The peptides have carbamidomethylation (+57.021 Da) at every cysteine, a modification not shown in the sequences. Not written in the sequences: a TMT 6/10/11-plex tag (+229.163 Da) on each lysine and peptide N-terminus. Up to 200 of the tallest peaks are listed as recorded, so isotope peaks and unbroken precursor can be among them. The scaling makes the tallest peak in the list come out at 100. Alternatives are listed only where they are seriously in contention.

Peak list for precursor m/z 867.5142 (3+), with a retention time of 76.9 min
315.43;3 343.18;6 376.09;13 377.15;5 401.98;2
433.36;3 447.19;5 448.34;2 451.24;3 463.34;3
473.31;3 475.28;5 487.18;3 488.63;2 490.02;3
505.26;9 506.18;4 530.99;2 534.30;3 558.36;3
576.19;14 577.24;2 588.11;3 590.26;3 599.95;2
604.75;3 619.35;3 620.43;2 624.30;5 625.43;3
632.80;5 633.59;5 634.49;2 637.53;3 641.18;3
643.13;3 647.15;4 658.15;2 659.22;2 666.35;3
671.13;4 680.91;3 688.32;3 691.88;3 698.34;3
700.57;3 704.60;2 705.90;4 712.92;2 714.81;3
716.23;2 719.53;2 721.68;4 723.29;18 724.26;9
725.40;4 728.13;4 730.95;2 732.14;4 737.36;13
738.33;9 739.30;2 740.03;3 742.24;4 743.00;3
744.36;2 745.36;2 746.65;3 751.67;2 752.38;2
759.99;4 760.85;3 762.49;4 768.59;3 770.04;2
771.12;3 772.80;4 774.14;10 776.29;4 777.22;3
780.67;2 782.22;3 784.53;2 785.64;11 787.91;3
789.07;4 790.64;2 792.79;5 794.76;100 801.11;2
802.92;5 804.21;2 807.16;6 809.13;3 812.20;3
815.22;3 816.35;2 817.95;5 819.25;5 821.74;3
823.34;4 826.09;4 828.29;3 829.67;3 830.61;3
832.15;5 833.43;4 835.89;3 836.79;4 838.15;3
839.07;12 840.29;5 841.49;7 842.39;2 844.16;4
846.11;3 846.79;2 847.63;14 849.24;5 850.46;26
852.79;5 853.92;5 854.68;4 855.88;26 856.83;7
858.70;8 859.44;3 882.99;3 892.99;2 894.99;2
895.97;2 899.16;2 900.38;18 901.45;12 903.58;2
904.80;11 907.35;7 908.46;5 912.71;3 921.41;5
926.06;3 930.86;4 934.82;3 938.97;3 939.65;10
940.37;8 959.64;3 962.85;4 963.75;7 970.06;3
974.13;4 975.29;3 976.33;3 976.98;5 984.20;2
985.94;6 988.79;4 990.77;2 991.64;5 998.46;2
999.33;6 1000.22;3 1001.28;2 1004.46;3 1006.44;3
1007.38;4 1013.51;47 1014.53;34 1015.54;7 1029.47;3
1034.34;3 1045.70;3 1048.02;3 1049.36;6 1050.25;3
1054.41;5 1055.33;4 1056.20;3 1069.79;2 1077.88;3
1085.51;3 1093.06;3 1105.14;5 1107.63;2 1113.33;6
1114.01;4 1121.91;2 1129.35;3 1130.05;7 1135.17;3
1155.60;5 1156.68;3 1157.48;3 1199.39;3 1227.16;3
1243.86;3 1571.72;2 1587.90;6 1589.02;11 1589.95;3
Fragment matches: 343.18 -> b1; 376.09 -> y1; 505.26 -> y2; 506.18 -> y2 iso1; 576.19 -> y3; 577.24 -> y3 iso1; 624.30 -> b4; 723.29 -> y4; 724.26 -> y4 iso1; 737.36 -> b5; 774.14 -> b12++; 785.64 -> y12-H2O++ or y12-NH3++; 794.76 -> y12++; 847.63 -> b13++; 900.38 -> b6; 901.45 -> b6 iso1; 939.65 -> b15++; 1013.51 -> b7; 1014.53 -> b7 iso1; 1155.60 -> y8; 1156.68 -> y8 iso1
Candidate sequences:
1. IPALLYIPPTHTFLAFAEK (99%)
Calculated monoisotopic mass: 2599.5184 Da
Mass error: +0.9 ppm
Share of listed intensity explained: 34%
Bond coverage: 12 of 18
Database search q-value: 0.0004
Taxon: Homo sapiens
Order taken from the database: P2-L4, P8-H11, L14-A15

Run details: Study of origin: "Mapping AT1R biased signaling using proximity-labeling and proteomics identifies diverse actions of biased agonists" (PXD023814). The sample comes from Homo sapiens. Experimental condition: material: cells (streptavidin-enriched proximity-labeled proteins); genotype: doxycycline-inducible AT1R-APEX overexpression; extract: biotin-streptavidin enrichment; method: TMT multiplexed labeling, Orbitrap. Enzyme: trypsin. MS2 fragmentation method: CID. Fragments were measured at unit resolution, so match them within 0.5 m/z.